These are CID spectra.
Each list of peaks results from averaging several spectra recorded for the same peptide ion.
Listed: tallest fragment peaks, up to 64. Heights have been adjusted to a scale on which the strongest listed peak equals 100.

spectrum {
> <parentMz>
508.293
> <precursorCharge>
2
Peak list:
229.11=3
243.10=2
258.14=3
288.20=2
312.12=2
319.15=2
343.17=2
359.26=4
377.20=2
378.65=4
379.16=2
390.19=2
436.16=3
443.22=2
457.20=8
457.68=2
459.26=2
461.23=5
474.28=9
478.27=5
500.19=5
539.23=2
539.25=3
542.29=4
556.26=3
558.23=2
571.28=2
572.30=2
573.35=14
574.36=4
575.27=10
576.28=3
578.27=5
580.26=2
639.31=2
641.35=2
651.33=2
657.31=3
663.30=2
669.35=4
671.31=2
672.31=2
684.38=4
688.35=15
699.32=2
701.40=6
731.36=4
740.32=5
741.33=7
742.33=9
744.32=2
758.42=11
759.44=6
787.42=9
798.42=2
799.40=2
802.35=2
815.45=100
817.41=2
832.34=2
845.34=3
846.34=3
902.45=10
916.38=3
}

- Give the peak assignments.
  * 359.26 = y3+
* 474.28 = y4+
* 573.35 = y5+
* 701.40 = y6+
* 758.42 = y7+
* 815.45 = y8+
* 258.14 = b3+
* 443.22 = b5+
* 542.29 = b6+
* 657.31 = b7+
* 684.38 = y6-NH3+
* 798.42 = y8-NH3+
* 639.31 = b7-H2O+
* 229.11 = int(DI)
* 243.10 = int(GGQ)
* 574.36 = y5+ isotope
* 759.44 = y7+ isotope

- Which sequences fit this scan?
  SLGGQVDIVK
Probability: 0.99

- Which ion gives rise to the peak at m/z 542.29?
  Identity of m/z 542.29: b6+ - the first 6 residues (SLGGQV), charge 1+.

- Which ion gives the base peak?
  m/z 815.45 corresponds to y8+, i.e. the last 8 residues (GGQVDIVK), charge 1+.

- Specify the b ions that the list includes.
  b3, b5, b6 and b7.

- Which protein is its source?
  Divinyl chlorophyllide a 8-vinyl-reductase, chloroplastic (DVR, B6SZW0), residues 233 to 242.